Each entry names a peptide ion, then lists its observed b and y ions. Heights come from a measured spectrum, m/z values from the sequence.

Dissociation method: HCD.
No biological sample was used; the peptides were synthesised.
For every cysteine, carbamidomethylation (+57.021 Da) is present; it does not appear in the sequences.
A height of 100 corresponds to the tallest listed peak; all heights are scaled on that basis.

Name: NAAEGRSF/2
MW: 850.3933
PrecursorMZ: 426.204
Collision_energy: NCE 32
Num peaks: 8
166.09 4 y1
186.09 29 b2
253.12 5 y2
257.12 8 b3
466.24 56 y4
595.28 73 y5
666.32 100 y6
737.36 14 y7

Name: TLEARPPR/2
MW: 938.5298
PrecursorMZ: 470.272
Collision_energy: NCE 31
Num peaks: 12
175.12 32 y1
215.14 34 b2
272.17 5 y2
298.68 100 y5 2+
344.18 6 b3
363.21 13 y6 2+
369.22 50 y3
419.75 7 y7 2+
571.32 26 b5
596.36 5 y5
668.37 6 b6
725.41 21 y6

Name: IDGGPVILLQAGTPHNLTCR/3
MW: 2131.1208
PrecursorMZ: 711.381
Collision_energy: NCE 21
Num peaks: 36
175.12 2 y1
229.12 40 b2
286.14 7 b3
343.16 19 b4
400.70 3 y6 2+
436.20 2 y3
440.21 2 b5
449.22 12 y7 2+
499.75 28 y8 2+
528.26 11 y9 2+
539.28 15 b6
563.77 12 y10 2+
627.80 18 y11 2+
652.37 18 b7
663.32 3 y5
684.35 46 y12 2+
740.89 100 y13 2+
765.45 9 b8
797.43 53 y14 2+
800.38 1 y6
846.96 7 y15 2+
878.53 4 b9
895.49 69 y16 2+
897.44 12 y7
924.00 11 y17 2+
952.51 91 y18 2+
998.48 1 y8
1006.59 1 b10
1010.03 71 y19 2+
1055.51 6 y9
1077.63 2 b11
1126.54 4 y10
1134.65 5 b12
1254.60 4 y11
1367.68 2 y12
1480.77 1 y13

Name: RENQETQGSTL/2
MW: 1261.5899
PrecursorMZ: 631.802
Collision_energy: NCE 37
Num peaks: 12
132.10 26 y1
233.15 80 y2
286.15 18 b2
329.15 17 b5 2+
379.68 31 b6 2+
472.22 22 b8 2+
528.25 41 b4
657.30 100 b5
758.34 74 b6
886.40 74 b7
943.42 95 b8
1030.45 54 b9

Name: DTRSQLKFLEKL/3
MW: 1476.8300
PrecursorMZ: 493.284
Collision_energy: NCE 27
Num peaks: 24
132.10 58 y1
217.08 4 b2
260.20 30 y2
294.64 6 b5 2+
325.20 10 y5 2+
351.18 3 b6 2+
373.18 5 b3
389.24 27 y3
389.25 27 y6 2+
415.23 7 b7 2+
445.79 4 y7 2+
488.76 37 b8 2+
502.32 21 y4
545.31 24 b9 2+
588.27 34 b5
609.83 76 b10 2+
631.39 7 y10 2+
649.39 66 y5
673.88 100 b11 2+
701.36 85 b6
777.49 11 y6
829.45 15 b7
1089.61 3 b9
1218.65 2 b10

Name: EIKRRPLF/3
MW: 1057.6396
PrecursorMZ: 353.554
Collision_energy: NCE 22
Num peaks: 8
166.09 100 y1
279.17 2 y2
344.72 22 y5 2+
376.22 3 y3
390.75 4 b6 2+
408.76 46 y6 2+
447.29 66 b7 2+
465.31 19 y7 2+

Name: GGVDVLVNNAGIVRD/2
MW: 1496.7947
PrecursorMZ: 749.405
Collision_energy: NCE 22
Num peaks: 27
214.12 7 b3
290.15 34 y2
329.15 37 b4
389.21 33 y3
428.21 55 b5
502.30 8 y4
535.80 6 y10 2+
541.30 51 b6
559.32 32 y5
585.34 7 y11 2+
630.36 19 y6
640.37 46 b7
642.85 6 y12 2+
682.89 22 b14 2+
692.38 3 y13 2+
744.40 29 y7
754.41 8 b8
858.44 100 y8
868.45 4 b9
939.49 11 b10
957.51 89 y9
996.51 3 b11
1070.60 75 y10
1109.59 12 b12
1169.66 9 y11
1208.66 9 b13
1284.69 4 y12

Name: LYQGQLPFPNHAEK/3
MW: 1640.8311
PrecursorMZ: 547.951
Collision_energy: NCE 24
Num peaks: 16
147.11 10 y1
277.15 40 b2
348.18 23 y6 2+
405.21 14 b3
470.24 41 y8 2+
484.25 8 y4
526.78 16 y9 2+
590.29 12 b5
619.32 49 y11 2+
683.35 100 y12 2+
683.85 56 b12 2+
695.35 61 y6
703.38 15 b6
764.88 33 y13 2+
939.47 85 y8
1052.55 11 y9

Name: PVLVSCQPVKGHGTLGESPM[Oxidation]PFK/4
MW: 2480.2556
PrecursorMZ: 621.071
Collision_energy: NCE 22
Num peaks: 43
147.11 4 y1
197.13 61 b2
310.21 19 b3
318.16 4 y5 2+
361.68 4 y6 2+
391.23 9 y3
409.28 8 b4
453.91 2 b13 3+
454.71 1 y8 2+
487.59 30 b14 3+
496.31 3 b5
511.25 9 y9 2+
525.29 32 b15 3+
544.30 11 b16 3+
561.78 2 y10 2+
566.63 4 y16 3+
587.31 26 b17 3+
590.29 3 y11 2+
609.31 3 y17 3+
616.32 27 b18 3+
635.32 15 y5
651.85 4 b12 2+
656.34 2 b6
662.66 2 y18 3+
680.36 4 b13 2+
691.67 17 y19 3+
697.68 6 b20 3+
722.35 15 y6
724.69 28 y20 3+
730.89 9 b14 2+
751.38 4 y14 2+
762.39 100 y21 3+
784.40 3 b7
787.43 2 b15 2+
795.41 13 y22 3+
800.91 2 y15 2+
849.44 11 y16 2+
851.40 6 y7
880.46 2 b17 2+
908.42 24 y8
923.98 3 b18 2+
1021.50 6 y9
1122.55 1 y10

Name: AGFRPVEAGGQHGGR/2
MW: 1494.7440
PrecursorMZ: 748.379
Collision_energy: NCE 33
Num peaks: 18
175.12 21 y1
276.13 5 b3
289.16 9 y3
426.22 7 y4
432.24 59 b4
532.77 19 y11 2+
604.30 6 b12 2+
628.36 4 b6
632.81 8 b13 2+
661.32 7 b14 2+
668.32 13 y7
739.36 71 y8
757.40 28 b7
868.40 9 y9
967.47 10 y10
1064.52 100 y11
1070.54 16 b11
1321.64 7 b14